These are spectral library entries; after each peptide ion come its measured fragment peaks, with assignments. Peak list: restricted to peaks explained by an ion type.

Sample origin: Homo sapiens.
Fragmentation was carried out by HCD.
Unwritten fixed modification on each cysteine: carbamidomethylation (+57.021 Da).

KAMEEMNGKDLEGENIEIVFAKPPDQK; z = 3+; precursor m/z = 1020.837
120.0805 2 Imm-F
129.1021 4 y1-H2O
147.1128 1 y1
187.0713 2 EG internal
200.1397 4 b2
201.1234 13 DL-CO internal
228.1347 4 NI internal
229.1183 10 DL internal
243.1339 2 LE internal
257.1609 3 y2-H2O
258.1451 5 y2-NH3
275.1717 6 y2
298.1036 3 EGE-H2O internal
300.1557 2 LEG internal
301.1144 5 GEN internal
310.1393 3 PPD internal
316.1139 2 EGE internal
318.1820 1 VFA internal
340.1507 1 DLE-H2O internal
342.2022 2 EIV internal
347.2084 2 FAK internal
357.1772 5 ENI internal
358.1610 7 DLE internal
390.1992 2 y3
414.1988 3 GENI internal
415.1827 5 DLEG internal
429.1977 2 LEGE internal
430.1564 2 EGEN internal
438.1996 3 PPDQ internal
438.2352 2 KPPD internal
470.2603 3 NIEI internal
486.2187 1 ENIE internal
487.2513 6 y4
566.2933 9 y5-H2O
567.2773 3 y5-NH3
584.3036 100 y5
712.3986 15 y6
783.4360 11 y7
930.5043 21 y8
1029.5726 18 y9
1142.6544 8 y10
1253.6954 2 y11-H2O
1271.6990 20 y11
1384.7850 5 y12
1498.8257 5 y13
1684.8947 2 y15
How sure: confident

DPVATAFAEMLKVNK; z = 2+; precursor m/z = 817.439
120.0818 100 Imm-F
129.1033 73 y1-H2O
130.0870 44 y1-NH3
147.1136 47 y1
185.0931 36 a2
213.0888 20 b2
261.1579 21 y2
268.1677 16 PVA internal
294.1454 21 b3-H2O
312.1585 72 b3
360.2275 13 y3
383.1942 38 b4
466.2312 11 b5-H2O
488.3198 13 y4
537.2687 15 b6-H2O
732.4421 15 y6
932.5307 15 y8
1079.6041 34 y9
1150.6309 17 y10
1251.7028 17 y11
1322.7223 13 y12
1323.7196 15 y12 M+1
How sure: confident

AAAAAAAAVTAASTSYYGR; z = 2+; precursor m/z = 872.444
115.0877 1 a2
143.0825 4 b2
175.1203 4 y1
214.1198 26 b3
232.1424 11 y2
257.1629 13 a4
285.1579 41 b4
328.2000 10 a5
356.1953 61 b5
395.2090 5 y3
399.2381 15 a6
427.2327 61 b6
470.2766 3 a7
498.2708 53 b7
541.3135 3 a8
551.2898 5 b8-H2O
558.2749 8 y4
569.3066 38 b8
645.3007 13 y5
668.3803 14 b9
746.3544 12 y6
751.4217 4 b10-H2O
769.4280 3 b10
822.4543 5 b11-H2O
833.3864 35 y7
840.4618 3 b11
904.4249 53 y8
975.4627 51 y9
1076.5092 100 y10
1175.5780 66 y11
1246.6195 65 y12
1317.6549 46 y13
1388.6846 33 y14
1459.7250 15 y15
How sure: confident

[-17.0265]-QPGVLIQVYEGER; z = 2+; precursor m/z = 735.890
101.0712 9 Imm-Q
102.0551 8 Imm-E
136.0755 22 Imm-Y
158.0916 5 y1-NH3
175.1190 27 y1
181.0968 11 a2
209.0913 17 b2
238.1178 3 a3
254.1495 4 PGV internal
270.1805 5 GVL internal
337.1862 100 a4
341.2170 4 IQV internal
355.2327 5 LIQ internal
361.1835 22 y3
365.1810 85 b4
450.2726 6 a5
478.2656 27 b5
490.2242 8 y4
636.2593 4 y5-NH3
653.2864 26 y5
752.3557 26 y6
862.4027 10 y7-H2O
863.3881 15 y7-NH3
880.4141 61 y7
993.4981 58 y8
1106.5820 38 y9
How sure: confident

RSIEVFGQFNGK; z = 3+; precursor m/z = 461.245
120.0810 86 Imm-F
129.1022 5 y1-H2O
147.1131 4 y1
186.0872 6 GQ internal
186.1231 1 y2-H2O
204.1346 7 y2
205.0969 3 FG internal
244.1393 2 b2
262.1191 1 FN internal
301.1512 5 y3-NH3
318.1770 12 y3
329.2291 3 a3
333.1554 4 FGQ internal
357.2238 13 b3
399.2001 5 y7²⁺
448.2193 6 y4-NH3
458.2726 13 a4
465.2459 20 y4
469.2429 2 b4-NH3
486.2668 100 b4
557.3415 22 a5
567.3235 4 b5-H2O
576.2806 9 y5-NH3
585.3357 78 b5
593.3057 6 y5
633.2995 9 y6-NH3
650.3253 54 y6
704.4112 4 a6
732.4017 6 b6
780.3682 3 y7-NH3
789.4229 3 b7
797.3929 20 y7
896.4642 1 y8
917.4827 1 b8
How sure: confident